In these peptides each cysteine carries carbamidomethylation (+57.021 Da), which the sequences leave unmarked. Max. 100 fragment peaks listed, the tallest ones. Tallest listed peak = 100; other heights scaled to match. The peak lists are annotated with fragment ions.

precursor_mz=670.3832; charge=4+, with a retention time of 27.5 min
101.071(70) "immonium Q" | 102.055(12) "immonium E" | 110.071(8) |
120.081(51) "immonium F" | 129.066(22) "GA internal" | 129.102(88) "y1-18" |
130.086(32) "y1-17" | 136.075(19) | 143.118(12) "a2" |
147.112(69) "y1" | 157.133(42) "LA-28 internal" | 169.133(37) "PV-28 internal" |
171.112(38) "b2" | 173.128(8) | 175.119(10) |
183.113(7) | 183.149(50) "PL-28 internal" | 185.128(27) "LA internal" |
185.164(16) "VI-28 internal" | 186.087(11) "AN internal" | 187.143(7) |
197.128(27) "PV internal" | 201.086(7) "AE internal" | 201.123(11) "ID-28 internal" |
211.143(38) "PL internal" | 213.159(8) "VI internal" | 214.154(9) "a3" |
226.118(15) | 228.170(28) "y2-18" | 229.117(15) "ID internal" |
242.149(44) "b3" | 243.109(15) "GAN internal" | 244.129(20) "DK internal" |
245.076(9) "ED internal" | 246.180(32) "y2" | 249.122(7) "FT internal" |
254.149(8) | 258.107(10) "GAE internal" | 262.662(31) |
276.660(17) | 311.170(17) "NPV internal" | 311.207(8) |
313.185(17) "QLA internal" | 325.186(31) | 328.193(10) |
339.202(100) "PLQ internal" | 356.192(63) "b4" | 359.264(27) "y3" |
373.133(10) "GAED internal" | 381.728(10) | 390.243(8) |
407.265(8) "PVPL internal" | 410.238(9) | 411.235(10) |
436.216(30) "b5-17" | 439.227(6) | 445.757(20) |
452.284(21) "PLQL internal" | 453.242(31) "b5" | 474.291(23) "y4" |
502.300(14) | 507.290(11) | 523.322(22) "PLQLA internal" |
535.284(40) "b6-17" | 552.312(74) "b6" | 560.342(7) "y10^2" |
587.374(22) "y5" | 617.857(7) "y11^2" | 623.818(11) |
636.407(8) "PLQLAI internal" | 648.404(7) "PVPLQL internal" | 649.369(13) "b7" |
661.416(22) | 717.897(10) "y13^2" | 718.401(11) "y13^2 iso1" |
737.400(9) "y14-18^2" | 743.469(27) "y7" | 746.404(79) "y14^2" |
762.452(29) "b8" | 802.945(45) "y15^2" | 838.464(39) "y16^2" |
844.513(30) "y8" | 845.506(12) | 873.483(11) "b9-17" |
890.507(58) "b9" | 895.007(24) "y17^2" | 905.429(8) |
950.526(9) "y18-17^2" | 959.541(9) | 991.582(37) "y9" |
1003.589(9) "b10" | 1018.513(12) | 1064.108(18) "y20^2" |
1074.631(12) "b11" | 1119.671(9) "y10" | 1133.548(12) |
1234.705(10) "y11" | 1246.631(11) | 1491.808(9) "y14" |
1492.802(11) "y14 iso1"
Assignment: LGANPVPLQLAIGAEDKFTGVIDLVK, firm
Mods: none
Calculated mass: 2677.5055 Da
Share of listed intensity explained: 84%
Bond coverage: 22 of 25
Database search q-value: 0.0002

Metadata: Protease used: trypsin. Instrument: Q Exactive HF, HCD.